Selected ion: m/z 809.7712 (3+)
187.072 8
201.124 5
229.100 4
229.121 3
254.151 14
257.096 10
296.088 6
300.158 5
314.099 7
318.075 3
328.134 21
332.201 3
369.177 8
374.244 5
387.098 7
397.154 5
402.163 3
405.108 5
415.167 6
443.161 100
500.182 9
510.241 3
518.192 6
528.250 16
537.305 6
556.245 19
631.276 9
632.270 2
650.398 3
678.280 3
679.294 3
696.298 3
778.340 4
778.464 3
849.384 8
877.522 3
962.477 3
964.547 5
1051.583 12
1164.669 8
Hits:
#1 (ac)-DC(cam)SIIFALSTLISSVQIYNLK (confidence 90%)
Calculated mass: 2426.2767 Da
Intensity explained: 28%
Bond coverage: 14 of 20
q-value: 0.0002
Source protein: GB1/RHD3-type G domain-containing protein (101737960, A0A8R2ANI8)
Order not fixed by the main ion series: D1-C2, S9-L11, V15-Q16, N19-K21
Peak annotations:
ion	m/z
b2	318.075
int IFA	332.201
y3	374.244
b3-18	387.098
b3	405.108
b4-18	500.182
b4	518.192
y4	537.305
b5	631.276
y5	650.398
b6	778.340
b7	849.384
y7	877.522
b8	962.477
y8	964.547
y9	1051.583
y10	1164.669

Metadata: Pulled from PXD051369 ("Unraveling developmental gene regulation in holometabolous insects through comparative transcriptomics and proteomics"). Sample origin: Bombyx mori. Sample details: material: whole animal; time: pupa, day 3 post-pupation; stage: pupa. The proteins underwent trypsin digestion. Peptides were fragmented with HCD and the spectra were recorded on Orbitrap Exploris 480.